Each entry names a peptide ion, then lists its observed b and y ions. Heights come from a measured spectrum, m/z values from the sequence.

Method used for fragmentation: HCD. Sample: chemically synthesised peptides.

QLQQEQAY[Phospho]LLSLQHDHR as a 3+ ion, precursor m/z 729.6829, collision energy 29
175.119 ... 22 <y1>
242.150 ... 33 <b2>
312.178 ... 100 <y2>
346.665 ... 5 <y5^2+>
370.208 ... 22 <b3>
403.207 ... 7 <y6^2+>
427.205 ... 7 <y3>
446.723 ... 30 <y7^2+>
503.265 ... 17 <y8^2+>
559.807 ... 12 <y9^2+>
564.264 ... 27 <y4>
681.322 ... 44 <y10^2+>
692.322 ... 24 <y5>
716.840 ... 51 <y11^2+>
780.870 ... 22 <y12^2+>
805.406 ... 20 <y6>
826.405 ... 5 <b7>
845.391 ... 48 <y13^2+>
892.438 ... 61 <y7>
909.420 ... 17 <y14^2+>
973.449 ... 7 <y15^2+>
1005.522 ... 17 <y8>
1361.636 ... 5 <y10>

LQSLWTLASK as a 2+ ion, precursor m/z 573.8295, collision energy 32
147.113 ... 4 <y1>
234.145 ... 10 <y2>
242.150 ... 44 <b2>
305.182 ... 15 <y3>
329.182 ... 12 <b3>
418.266 ... 13 <y4>
519.314 ... 22 <y5>
705.393 ... 32 <y6>
818.477 ... 15 <y7>
905.509 ... 100 <y8>
1033.568 ... 7 <y9>

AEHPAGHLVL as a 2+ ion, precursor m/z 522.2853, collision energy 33
132.102 ... 2 <y1>
201.087 ... 4 <b2>
231.170 ... 15 <y2>
338.146 ... 39 <b3>
350.662 ... 93 <b7^2+>
353.716 ... 2 <y7^2+>
407.204 ... 51 <b8^2+>
422.245 ... 6 <y8^2+>
456.738 ... 9 <b9^2+>
481.313 ... 2 <y4>
506.236 ... 2 <b5>
538.335 ... 3 <y5>
563.257 ... 11 <b6>
609.372 ... 2 <y6>
700.316 ... 100 <b7>
706.425 ... 24 <y7>
813.400 ... 18 <b8>
843.484 ... 2 <y8>
912.469 ... 1 <b9>

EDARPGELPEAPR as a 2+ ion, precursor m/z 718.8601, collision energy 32
175.119 ... 2 <y1>
272.172 ... 1 <y2>
343.209 ... 10 <y3>
472.215 ... 4 <b4>
483.256 ... 2 <y9^2+>
569.304 ... 3 <y5>
596.825 ... 100 <y11^2+>
654.339 ... 3 <y12^2+>
682.388 ... 4 <y6>
755.332 ... 2 <b7>
868.416 ... 2 <b8>
965.505 ... 13 <y9>
1094.511 ... 6 <b10>
1165.548 ... 3 <b11>